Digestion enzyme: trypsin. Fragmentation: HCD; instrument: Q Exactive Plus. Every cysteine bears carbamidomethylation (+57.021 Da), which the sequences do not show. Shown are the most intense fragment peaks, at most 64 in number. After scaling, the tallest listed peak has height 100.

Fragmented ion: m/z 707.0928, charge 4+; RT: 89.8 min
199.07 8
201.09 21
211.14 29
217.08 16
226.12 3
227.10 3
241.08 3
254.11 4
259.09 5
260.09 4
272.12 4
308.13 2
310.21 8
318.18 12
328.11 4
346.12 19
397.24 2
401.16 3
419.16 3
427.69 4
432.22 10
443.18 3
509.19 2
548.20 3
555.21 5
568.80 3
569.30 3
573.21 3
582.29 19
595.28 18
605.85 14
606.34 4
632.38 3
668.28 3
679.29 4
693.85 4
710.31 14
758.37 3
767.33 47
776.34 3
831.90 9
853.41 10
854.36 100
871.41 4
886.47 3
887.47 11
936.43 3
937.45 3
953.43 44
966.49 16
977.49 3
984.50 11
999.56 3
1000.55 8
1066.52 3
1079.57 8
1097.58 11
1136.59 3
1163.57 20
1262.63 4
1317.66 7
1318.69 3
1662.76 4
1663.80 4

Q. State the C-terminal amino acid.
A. Lysine, symbol K.

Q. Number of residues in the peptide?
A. 27 amino acid residues.

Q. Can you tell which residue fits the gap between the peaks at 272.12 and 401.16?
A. The match is glutamate (E): gap 129.04, residue mass 129.04.

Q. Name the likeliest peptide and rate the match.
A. EAAEGDLKGILGYSEEPLVSGDYNGNK 0.99

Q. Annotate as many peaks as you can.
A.
199.07  int. SE-H2O
201.09  b2+
211.14  int. PL
217.08  int. SE
227.10  int. EP
241.08  int. EE-H2O
254.11  b3-H2O+
259.09  int. EE
260.09  int. SGD
272.12  b3+
308.13  int. GYS
310.21  int. PLV
318.18  y3+
328.11  int. SEE-H2O
346.12  int. SEE
397.24  int. PLVS
401.16  b4+
427.69  y8++
432.22  y4+
443.18  int. SEEP
509.19  int. YSEE
555.21  b6-H2O+
568.80  b12-H2O++
569.30  b12-H2O++ M+1
573.21  b6+
582.29  y11++
595.28  y5+
668.28  b7-H2O+
693.85  b14-H2O++
710.31  y6+
758.37  b15-H2O++
767.33  y7+
831.90  b16++
853.41  b9-H2O+
854.36  y8+
871.41  b9+
953.43  y9+
966.49  b10-H2O+
977.49  b19-H2O++
984.50  b10+
1066.52  y10+
1079.57  b11-H2O+
1097.58  b11+
1136.59  b12-H2O+
1163.57  y11+
1317.66  b13+

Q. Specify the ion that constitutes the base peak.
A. m/z 854.36 is labelled y8+, which refers to the last 8 residues (SGDYNGNK), charge 1+.

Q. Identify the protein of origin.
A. Glyceraldehyde-3-phosphate dehydrogenase 1 (gapA, P09124, Bacillus subtilis), residues 263 to 289.

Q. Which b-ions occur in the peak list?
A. b2, b3, b4, b6, b9, b10, b11, b13 and b16.